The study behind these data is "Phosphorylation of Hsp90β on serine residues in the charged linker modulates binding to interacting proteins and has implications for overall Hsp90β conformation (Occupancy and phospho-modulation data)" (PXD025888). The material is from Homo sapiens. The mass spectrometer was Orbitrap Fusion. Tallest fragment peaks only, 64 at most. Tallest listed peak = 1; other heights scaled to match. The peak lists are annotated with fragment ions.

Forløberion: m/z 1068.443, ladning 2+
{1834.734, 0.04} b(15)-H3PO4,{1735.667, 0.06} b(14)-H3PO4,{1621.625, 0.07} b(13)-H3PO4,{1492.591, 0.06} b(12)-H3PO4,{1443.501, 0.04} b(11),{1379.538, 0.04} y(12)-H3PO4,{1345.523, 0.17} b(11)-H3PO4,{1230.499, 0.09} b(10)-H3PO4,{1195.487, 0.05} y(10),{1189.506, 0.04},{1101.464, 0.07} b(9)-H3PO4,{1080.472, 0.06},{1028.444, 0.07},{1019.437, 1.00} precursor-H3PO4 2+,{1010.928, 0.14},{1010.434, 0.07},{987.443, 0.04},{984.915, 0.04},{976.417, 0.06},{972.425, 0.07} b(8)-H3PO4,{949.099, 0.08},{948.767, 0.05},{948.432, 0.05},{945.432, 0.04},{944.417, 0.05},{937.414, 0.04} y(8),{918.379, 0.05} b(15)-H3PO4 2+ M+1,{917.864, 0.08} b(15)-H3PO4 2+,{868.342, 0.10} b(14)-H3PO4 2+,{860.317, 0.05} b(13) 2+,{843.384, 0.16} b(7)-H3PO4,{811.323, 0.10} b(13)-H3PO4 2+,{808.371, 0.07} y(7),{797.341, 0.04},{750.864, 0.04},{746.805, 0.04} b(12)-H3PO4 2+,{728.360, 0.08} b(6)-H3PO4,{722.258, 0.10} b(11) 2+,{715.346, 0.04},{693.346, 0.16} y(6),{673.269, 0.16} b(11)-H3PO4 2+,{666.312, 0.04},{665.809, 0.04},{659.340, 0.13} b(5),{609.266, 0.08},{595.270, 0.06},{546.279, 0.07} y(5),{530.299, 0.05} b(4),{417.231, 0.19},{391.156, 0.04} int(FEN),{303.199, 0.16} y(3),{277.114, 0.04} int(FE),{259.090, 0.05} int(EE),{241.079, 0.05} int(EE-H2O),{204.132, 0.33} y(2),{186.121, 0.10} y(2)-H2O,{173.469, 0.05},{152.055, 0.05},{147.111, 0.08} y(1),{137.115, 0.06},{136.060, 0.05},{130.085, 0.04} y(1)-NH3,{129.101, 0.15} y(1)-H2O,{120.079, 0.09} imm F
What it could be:
#1 PYRIES[+79.9663]DEEEDFENVGK [99%]
Molecular formula: C88H131N22O38P; Calculated mass: 2134.8732 Da; Backbone bonds with an ion: 11 of 16; From protein: Remodeling and spacing factor 1 (RSF1, Q96T23); Residues the ladder does not order: P1-I4, S6-D7